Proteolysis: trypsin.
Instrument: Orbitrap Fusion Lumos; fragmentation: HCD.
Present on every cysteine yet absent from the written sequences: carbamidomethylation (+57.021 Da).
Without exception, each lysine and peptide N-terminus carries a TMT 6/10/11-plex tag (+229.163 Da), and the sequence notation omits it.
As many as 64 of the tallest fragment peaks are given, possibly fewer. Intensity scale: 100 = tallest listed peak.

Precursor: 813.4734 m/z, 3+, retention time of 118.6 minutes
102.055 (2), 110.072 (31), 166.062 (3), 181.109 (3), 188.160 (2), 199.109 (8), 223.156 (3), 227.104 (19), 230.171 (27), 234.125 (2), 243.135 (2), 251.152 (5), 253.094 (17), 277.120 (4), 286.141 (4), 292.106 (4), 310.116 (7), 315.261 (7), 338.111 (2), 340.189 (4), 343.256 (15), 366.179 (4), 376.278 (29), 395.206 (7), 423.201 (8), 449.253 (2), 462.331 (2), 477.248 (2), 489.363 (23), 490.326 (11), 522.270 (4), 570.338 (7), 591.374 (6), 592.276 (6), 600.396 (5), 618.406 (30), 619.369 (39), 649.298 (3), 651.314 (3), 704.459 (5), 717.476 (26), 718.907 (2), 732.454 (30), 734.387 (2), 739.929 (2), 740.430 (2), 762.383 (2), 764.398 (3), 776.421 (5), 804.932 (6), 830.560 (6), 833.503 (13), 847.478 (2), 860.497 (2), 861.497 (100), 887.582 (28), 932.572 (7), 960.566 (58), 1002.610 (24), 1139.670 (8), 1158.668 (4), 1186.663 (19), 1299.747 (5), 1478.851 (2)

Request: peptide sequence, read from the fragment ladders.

With a charge of 3+, the precursor at m/z 813.4734 amounts to 2437.398 Da as a neutral molecule.

y series, C-terminal residue first, counted from water plus a proton (19.018):
y1 376.278: +357.260 = K(+229.16)
y2 489.363: +113.085 = L/I
y3 618.406: +129.043 = E
y4 717.476: +99.070 = V
y5 830.560: +113.084 = L/I
y6 887.582: +57.022 = G
y7 1002.610: +115.028 = D
y8 1139.670: +137.060 = H
y(n) 1478.851: +339.181 = an unread stretch
Last y ion to MH+: 959.55 = an unread stretch

b series, reading in from the N-terminus, initial value a proton (1.007):
b1 343.256: +342.249 = L/I with the terminal +229.16
b2 490.326: +147.070 = F
b3 619.369: +129.043 = E
b4 732.454: +113.085 = L/I
b5 861.497: +129.043 = E
b6 960.566: +99.069 = V
b8 1186.663: +226.097 = a gap that could be E + P
b9 1299.747: +113.084 = L/I

These singly charged ions give only part of the sequence: LFELEV[gap 226.097]LHDGLVELK. Read L as L or I.

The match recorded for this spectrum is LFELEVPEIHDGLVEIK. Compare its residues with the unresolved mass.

PE accounts for the 226.097 gap (calc. 226.095).
The whole peptide comes to 2437.387 Da, against 2437.398 measured.

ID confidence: 99%
Peak identities: 102.055 -> immonium E | 110.072 -> immonium H | 199.109 -> internal PE-CO | 223.156 -> internal IH-CO | 227.104 -> internal PE | 230.171 -> cleaved tag | 243.135 -> internal EL | 251.152 -> internal IH | 253.094 -> internal HD | 277.120 -> internal FE | 286.141 -> internal DGL | 310.116 -> internal HDG | 315.261 -> a1+ | 340.189 -> internal PEI | 343.256 -> b1+ | 366.179 -> internal IHD | 376.278 -> y1+ | 423.201 -> internal IHDG | 462.331 -> a2+ | 477.248 -> internal PEIH | 489.363 -> y2+ | 490.326 -> b2+ | 570.338 -> y8++ | 591.374 -> a3+ | 592.276 -> internal PEIHD | 600.396 -> y3-H2O+ | 618.406 -> y3+ | 619.369 -> b3+ | 649.298 -> internal PEIHDG | 704.459 -> a4+ | 717.476 -> y4+ | 718.907 -> b10++ | 732.454 -> b4+ | 739.929 -> y11++ | 740.430 -> y11++ 13C | 776.421 -> b11++ | 804.932 -> b12++ | 830.560 -> y5+ | 833.503 -> a5+ | 861.497 -> b5+ | 887.582 -> y6+ | 932.572 -> a6+ | 960.566 -> b6+ | 1002.610 -> y7+ | 1139.670 -> y8+ | 1158.668 -> a8+ | 1186.663 -> b8+ | 1299.747 -> b9+ | 1478.851 -> y11+